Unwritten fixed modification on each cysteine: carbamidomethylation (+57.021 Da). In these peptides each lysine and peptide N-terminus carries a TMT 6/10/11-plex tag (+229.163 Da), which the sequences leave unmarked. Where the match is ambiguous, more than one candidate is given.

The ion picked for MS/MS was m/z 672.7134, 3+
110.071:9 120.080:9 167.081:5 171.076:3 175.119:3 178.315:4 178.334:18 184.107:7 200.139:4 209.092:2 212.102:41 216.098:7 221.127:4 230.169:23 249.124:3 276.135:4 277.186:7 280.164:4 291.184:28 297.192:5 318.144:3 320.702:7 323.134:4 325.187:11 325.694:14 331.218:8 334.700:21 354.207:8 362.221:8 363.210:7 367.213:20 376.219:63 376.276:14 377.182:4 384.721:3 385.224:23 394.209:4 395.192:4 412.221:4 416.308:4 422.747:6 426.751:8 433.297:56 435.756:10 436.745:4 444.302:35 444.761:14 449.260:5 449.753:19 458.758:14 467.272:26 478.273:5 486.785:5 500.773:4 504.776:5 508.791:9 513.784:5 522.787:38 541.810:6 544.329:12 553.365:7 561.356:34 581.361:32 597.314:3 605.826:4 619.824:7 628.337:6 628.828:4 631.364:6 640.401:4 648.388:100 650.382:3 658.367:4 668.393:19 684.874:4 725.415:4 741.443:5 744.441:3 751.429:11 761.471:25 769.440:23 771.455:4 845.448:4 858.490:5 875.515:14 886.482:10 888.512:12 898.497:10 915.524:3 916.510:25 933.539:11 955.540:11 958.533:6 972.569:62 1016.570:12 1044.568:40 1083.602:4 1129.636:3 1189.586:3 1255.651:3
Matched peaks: y1+ +K = 376.28; y2+ +G = 433.30; y3+ +Q = 561.36; y4+ +S = 648.39; y5+ +I = 761.47; y6+ +N = 875.52; y7+ +P = 972.57; y7++ = 486.79; b1+ +T = 331.22; b2+ +L = 444.30; b3+ +H = 581.36; b3++ = 291.18; b4+ +S = 668.39; b4++ = 334.70; b5+ +T = 769.44; b5++ = 385.22; b6+ +F = 916.51; b6++ = 458.76; b7+ +Q = 1044.57; b7++ = 522.79; b9++ +PN = 628.34; b10++ +I = 684.87; y3-NH3+ = 544.33; y4-NH3+ = 631.36; y5-NH3+ = 744.44; y6-NH3+ = 858.49; y7-NH3+ = 955.54; y7-NH3++ = 478.27; y8-NH3+ = 1083.60; y8-H2O++ = 541.81; b4-H2O+ = 650.38; b4-H2O++ = 325.69; b5-H2O+ = 751.43; b5-H2O++ = 376.22; b6-H2O+ = 898.50; b6-H2O++ = 449.75; b7-H2O++ = 513.78; b9-NH3++ = 619.82; a2+ = 416.31; a3+ = 553.37; a4+ = 640.40; a5+ = 741.44; a6+ = 888.51; a7+ = 1016.57; internal PN-CO = 184.11; internal PN = 212.10; internal SQ = 216.10; internal TF-CO = 221.13; internal TF = 249.12; internal FQ = 276.14; internal PNI = 325.19; internal TFQ = 377.18; internal PNIS = 412.22; immonium H = 110.07; immonium F = 120.08; cleaved tag = 230.17
Interpretation: TLHSTFQPNISQGK
Probability correct: 0.99
PTMs: only the fixed ones
Chemical formula: C84[13C]8H148N22[15N]2O26
Error: -1.1 ppm
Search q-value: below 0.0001
Taxon: Homo sapiens
Stretches of unproven order: none

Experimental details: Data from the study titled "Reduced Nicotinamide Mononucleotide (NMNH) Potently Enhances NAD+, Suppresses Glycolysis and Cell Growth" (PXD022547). In terms of species, the sample is from Homo sapiens. Conditions of this sample: material: cultured cells. Peptides were produced with trypsin as the protease. Spectra from Orbitrap Fusion Lumos, fragmentation method HCD.